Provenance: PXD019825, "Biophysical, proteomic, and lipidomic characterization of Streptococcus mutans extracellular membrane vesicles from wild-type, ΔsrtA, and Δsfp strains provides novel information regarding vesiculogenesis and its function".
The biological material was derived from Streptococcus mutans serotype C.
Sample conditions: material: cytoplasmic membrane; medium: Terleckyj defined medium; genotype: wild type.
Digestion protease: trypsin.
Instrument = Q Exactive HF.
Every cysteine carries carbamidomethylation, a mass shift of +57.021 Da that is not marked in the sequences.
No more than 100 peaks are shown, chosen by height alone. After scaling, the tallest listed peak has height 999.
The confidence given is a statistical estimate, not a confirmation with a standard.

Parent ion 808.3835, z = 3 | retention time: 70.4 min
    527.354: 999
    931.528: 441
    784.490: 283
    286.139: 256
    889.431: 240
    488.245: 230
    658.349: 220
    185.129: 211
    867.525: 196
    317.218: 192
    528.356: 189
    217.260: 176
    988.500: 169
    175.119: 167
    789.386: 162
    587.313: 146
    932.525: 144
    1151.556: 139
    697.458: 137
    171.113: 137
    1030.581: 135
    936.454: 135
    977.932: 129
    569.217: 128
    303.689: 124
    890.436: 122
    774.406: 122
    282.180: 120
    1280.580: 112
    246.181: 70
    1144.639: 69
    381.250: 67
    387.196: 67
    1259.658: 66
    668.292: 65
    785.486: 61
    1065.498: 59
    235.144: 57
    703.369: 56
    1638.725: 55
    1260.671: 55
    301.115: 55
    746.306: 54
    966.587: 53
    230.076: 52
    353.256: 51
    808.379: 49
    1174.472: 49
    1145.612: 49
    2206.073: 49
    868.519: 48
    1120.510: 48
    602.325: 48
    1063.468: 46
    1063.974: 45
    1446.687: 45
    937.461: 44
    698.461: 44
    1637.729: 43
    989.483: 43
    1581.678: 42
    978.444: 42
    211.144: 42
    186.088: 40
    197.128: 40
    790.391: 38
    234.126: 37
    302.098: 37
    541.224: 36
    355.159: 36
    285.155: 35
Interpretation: AIIGDGGAMGGKDSQEFMAVTPDR, probability 0.99
Mods: none; Elemental formula: C101H163N29O36S2; Calculated monoisotopic mass: 2422.1257 Da; Mass error: +1.2 ppm; Matched intensity: 25%; Protein match: Proline--tRNA ligase (proS, Q8DSJ9); Location: 194-217
Fragment matches: {"175.119": "y1", "387.196": "y3", "488.245": "y4", "587.313": "y5", "658.349": "y6", "789.386": "y7", "936.454": "y8", "1065.498": "y9", "1280.580": "y11", "1637.729": "y15", "1063.468": "y21^2", "185.129": "b2", "285.155": "y5-18^2", "808.379": "prec^3", "186.088": "int GGA", "230.076": "int GDG", "301.115": "int DGGA", "790.391": "y7+i", "937.461": "y8+i", "1063.974": "y21^2+i", "1638.725": "y15+i"}
Probably mixed in: GIDADNVM[+15.9949]SGIPLAVK, 2+, precursor 808.42. Ions: b2 171.113, y2 246.181, b3 286.139, y3 317.218, y5 527.354, y7 697.458, y8 784.490, y9 931.528, y11 1144.639, y12 1259.658